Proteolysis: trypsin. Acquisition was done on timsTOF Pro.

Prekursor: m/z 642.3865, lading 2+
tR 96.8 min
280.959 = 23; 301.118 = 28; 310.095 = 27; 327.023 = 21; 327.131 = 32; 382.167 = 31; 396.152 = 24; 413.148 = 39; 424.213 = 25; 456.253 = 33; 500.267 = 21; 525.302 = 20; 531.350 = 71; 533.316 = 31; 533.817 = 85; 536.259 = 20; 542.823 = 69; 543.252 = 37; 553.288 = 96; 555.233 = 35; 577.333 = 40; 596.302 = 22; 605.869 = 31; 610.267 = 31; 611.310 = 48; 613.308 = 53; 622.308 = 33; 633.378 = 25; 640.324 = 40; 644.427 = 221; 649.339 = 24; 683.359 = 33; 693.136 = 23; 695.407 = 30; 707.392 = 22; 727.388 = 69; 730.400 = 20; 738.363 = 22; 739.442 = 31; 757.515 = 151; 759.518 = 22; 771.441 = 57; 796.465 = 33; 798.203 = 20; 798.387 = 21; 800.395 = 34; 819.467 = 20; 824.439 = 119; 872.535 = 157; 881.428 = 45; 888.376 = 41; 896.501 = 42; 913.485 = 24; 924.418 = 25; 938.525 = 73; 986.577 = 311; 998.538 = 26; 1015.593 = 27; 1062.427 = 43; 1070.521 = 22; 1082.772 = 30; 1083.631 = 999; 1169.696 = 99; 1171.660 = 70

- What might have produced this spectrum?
  LSPNDLISALLK - 99%

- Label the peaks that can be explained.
  531.350 y5; 644.427 y6; 757.515 y7; 872.535 y8; 986.577 y9; 1083.631 y10; 640.324 b6; 533.316 y10-H2O^2; 622.308 b6-H2O; 633.378 parent-H2O^2

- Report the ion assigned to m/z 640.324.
  m/z 640.324, ion b6, the first 6 residues (LSPNDL), charge 1+.

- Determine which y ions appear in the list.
  y5, y6, y7, y8, y9 and y10.

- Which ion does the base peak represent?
  The identity of the m/z 1083.631 peak is y10: the last 10 residues (PNDLISALLK), charge 1+.

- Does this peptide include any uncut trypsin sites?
  Zero missed sites.